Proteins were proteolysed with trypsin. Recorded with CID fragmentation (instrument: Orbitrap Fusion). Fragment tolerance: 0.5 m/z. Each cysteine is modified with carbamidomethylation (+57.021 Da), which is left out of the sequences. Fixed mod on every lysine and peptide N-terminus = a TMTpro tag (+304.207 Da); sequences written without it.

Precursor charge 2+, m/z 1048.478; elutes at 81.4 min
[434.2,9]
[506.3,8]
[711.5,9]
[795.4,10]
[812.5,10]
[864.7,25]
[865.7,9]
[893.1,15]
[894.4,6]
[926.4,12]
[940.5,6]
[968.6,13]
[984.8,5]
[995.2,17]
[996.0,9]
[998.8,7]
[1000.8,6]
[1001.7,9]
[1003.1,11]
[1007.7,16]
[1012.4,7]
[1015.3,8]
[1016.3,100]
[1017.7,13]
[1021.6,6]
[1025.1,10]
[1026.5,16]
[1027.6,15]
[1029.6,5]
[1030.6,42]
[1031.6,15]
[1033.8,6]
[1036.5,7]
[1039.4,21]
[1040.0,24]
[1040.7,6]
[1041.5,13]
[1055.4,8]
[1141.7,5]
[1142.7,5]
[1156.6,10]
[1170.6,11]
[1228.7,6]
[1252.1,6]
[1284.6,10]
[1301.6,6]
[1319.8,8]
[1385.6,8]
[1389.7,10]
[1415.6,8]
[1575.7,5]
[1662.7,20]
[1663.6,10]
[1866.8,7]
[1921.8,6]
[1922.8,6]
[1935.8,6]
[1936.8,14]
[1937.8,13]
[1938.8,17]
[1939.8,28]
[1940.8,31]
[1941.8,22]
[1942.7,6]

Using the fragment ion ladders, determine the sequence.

The neutral mass of the precursor (m/z 1048.478, 2+) is 2094.941 Da.

y ladder, starting at 19.018 for water plus a proton, read from the C-terminus:
y? 711.5: +692.5 = a stretch of undetermined residues
y? 812.5: +101.0 = T
y? 940.5: +128.0 = Q
y? 1041.5: +101.0 = T
y? 1170.6: +129.1 = E
y? 1301.6: +131.0 = M
y? 1415.6: +114.0 = N
y? 1575.7: +160.1 = C(+57.02)
y? 1662.7: +87.0 = S
Spacing between the final y ion and MH+: 433.2 = E with the terminal +304.21

Starting from a proton (1.007), the b series reads from the N-terminus:
b1 434.2: +433.2 = E with the terminal +304.21
b? 795.4: +361.2 = a stretch of undetermined residues
b? 926.4: +131.0 = M
b? 1055.4: +129.0 = E
b? 1156.6: +101.2 = T
b? 1284.6: +128.0 = Q
b? 1385.6: +101.0 = T
b? 1921.8: +536.2 = a stretch of undetermined residues
How far from the last b ion to MH+ minus water? 156.1 = R

From these steps alone: ESCNMETQT(536.2 Da)R.

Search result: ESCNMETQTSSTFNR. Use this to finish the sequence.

SSTFN weighs 536.223, for the gap of 536.2.
The peptide's calculated mass is 2094.927 Da.

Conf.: 0.99
Peak assignments:
- 1039.4: precursor-H2O^2+
- 1662.7: y14
- 1041.5: y9
- 926.4: b5
- 1170.6: y10
- 1663.6: y14 13C
- 812.5: y7
- 795.4: b4
- 1284.6: b8
- 1156.6: b7
- 711.5: y6
- 434.2: b1
- 1385.6: b9
- 1055.4: b6
- 1415.6: y12
- 1922.8: b14 13C
- 1301.6: y11
- 940.5: y8
- 1921.8: b14
- 1575.7: y13